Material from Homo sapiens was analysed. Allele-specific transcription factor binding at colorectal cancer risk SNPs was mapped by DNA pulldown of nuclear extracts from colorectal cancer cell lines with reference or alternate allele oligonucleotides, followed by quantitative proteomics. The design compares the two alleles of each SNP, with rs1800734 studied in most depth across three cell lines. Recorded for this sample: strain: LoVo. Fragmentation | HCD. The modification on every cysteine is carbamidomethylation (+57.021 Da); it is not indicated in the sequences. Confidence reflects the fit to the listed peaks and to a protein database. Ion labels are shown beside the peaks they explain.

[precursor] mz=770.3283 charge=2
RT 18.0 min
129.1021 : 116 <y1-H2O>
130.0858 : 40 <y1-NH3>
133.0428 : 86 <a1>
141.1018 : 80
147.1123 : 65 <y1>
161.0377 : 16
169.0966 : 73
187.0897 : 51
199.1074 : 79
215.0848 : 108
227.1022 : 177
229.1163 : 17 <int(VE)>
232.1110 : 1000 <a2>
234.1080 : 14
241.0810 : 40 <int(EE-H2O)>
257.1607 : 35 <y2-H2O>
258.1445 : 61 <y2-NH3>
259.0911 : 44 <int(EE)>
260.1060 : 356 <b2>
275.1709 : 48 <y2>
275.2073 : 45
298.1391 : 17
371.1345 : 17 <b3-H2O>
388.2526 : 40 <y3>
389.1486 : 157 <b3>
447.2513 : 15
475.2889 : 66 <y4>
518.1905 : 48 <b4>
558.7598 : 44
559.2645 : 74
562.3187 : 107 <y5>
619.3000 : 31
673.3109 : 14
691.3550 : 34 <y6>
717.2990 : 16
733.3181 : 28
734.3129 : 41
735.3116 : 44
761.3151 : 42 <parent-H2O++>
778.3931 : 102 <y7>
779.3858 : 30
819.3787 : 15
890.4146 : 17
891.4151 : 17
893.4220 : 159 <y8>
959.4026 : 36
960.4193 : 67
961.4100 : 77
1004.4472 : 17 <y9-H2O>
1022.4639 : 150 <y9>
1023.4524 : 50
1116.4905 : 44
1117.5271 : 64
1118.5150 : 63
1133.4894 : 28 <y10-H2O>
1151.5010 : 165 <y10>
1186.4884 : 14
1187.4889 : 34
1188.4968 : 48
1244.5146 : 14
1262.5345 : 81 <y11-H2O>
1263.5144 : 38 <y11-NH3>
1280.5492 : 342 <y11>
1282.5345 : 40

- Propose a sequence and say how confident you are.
  CVEEEDSESSLQK
Estimated probability: 0.99